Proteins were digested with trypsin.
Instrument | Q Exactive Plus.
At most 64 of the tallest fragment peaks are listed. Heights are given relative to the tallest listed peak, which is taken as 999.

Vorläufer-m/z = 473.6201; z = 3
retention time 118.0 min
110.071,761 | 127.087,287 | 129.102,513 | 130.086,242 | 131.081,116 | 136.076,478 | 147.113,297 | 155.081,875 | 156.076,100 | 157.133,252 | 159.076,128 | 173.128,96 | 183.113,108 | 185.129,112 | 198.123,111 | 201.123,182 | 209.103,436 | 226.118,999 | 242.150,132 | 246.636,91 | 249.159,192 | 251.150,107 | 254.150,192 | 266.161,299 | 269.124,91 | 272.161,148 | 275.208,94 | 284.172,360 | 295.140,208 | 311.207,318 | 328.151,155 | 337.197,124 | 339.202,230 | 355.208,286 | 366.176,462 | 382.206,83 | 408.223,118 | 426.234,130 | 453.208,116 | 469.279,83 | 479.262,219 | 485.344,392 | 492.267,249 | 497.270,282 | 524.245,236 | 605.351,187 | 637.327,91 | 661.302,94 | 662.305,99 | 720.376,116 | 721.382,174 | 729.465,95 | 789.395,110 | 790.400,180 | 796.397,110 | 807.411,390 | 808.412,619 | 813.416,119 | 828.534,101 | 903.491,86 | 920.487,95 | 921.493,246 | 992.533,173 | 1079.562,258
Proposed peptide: YLNSLVMIPLKK
Confidence in the match: strong, 90%
Mods: none; Theoretical neutral mass: 1417.8367 Da; Mass error: +1.3 ppm; Intensity explained: 16%; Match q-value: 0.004; Protein's organism: Plasmodium berghei; Measured neutral mass: 1417.838 Da; Stretches of unproven order: Y1-L5, M7-I8, P9-L10
Fragment ions: [(129.102, "y1-H2O"), (130.086, "y1-NH3"), (136.076, "Imm-Y"), (147.113, "y1"), (249.159, "a2"), (275.208, "y2"), (485.344, "y4"), (729.465, "y6"), (828.534, "y7")]